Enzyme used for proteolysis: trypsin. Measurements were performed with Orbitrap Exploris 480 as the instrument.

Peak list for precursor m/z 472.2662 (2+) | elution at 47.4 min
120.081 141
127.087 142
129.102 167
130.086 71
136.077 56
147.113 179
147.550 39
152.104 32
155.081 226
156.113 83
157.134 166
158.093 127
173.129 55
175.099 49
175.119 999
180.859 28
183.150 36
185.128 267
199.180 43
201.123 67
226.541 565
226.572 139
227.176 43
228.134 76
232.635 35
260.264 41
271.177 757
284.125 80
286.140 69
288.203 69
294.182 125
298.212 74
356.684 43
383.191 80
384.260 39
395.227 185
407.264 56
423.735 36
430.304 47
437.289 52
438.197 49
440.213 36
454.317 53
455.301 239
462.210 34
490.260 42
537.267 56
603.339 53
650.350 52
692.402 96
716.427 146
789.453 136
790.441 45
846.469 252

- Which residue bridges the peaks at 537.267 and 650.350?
  Difference 113.083, in line with leucine or isoleucine (L/I) (residue mass 113.084).

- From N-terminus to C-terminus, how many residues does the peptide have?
  Length: 9 residues.

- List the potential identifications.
  PGPGEVLFK
Certainty: almost certain, 99%

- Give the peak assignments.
  120.081: immonium F
127.087: a2
129.102: y1-H2O
130.086: y1-NH3
147.113: y1
155.081: b2
284.125: PGE internal
286.140: GEV internal
294.182: y2
383.191: PGEV internal
395.227: y7 2+
407.264: y3
423.735: y8 2+
438.197: b5
537.267: b6
650.350: b7
692.402: y6
789.453: y7
846.469: y8

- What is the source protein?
  Enoyl reductase (ER) domain-containing protein (FOMPIDRAFT_1023738, S8FFX6, Fomitopsis schrenkii), residues 26 to 34.

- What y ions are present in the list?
  y1, y2, y3, y6, y7 and y8.

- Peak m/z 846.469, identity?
  The signal at m/z 846.469 is annotated y8: the last 8 residues (GPGEVLFK), charge 1+.